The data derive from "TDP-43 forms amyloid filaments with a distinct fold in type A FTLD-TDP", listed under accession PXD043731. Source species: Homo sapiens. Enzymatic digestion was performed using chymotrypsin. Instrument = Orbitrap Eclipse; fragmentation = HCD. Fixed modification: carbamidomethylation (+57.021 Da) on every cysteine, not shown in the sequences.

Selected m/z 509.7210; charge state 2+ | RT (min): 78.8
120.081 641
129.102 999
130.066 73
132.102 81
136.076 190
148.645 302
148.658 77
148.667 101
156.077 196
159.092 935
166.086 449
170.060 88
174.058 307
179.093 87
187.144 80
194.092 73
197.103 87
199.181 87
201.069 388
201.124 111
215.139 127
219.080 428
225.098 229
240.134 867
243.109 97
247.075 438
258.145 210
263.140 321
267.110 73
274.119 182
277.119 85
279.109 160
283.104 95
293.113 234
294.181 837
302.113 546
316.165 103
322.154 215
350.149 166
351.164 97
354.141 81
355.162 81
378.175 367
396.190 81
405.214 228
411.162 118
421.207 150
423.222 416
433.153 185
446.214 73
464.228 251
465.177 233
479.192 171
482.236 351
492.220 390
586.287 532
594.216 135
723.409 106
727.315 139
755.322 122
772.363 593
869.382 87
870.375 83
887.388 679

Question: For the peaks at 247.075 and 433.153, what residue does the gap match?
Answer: Subtraction gives 186.078, which matches the residue mass of tryptophan (W) (186.079).

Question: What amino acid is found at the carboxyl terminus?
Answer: F, that is, phenylalanine.

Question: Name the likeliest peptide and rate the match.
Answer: MDWYEKF, high

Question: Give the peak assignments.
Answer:
| m/z | ion |
|---|---|
| 120.081 | immonium F |
| 136.076 | immonium Y |
| 159.092 | immonium W |
| 166.086 | y(1) |
| 219.080 | a(2) |
| 240.134 | EK-H2O internal |
| 247.075 | b(2) |
| 258.145 | EK internal |
| 274.119 | DW-CO internal |
| 293.113 | YE internal |
| 294.181 | y(2) |
| 302.113 | DW internal |
| 322.154 | WY-CO internal |
| 350.149 | WY internal |
| 378.175 | y(5)-NH3^2 |
| 405.214 | y(3)-H2O |
| 421.207 | YEK internal |
| 423.222 | y(3) |
| 433.153 | b(3) |
| 465.177 | DWY internal |
| 479.192 | WYE internal |
| 586.287 | y(4) |
| 594.216 | DWYE internal |
| 772.363 | y(5) |
| 869.382 | y(6)-H2O |
| 870.375 | y(6)-NH3 |
| 887.388 | y(6) |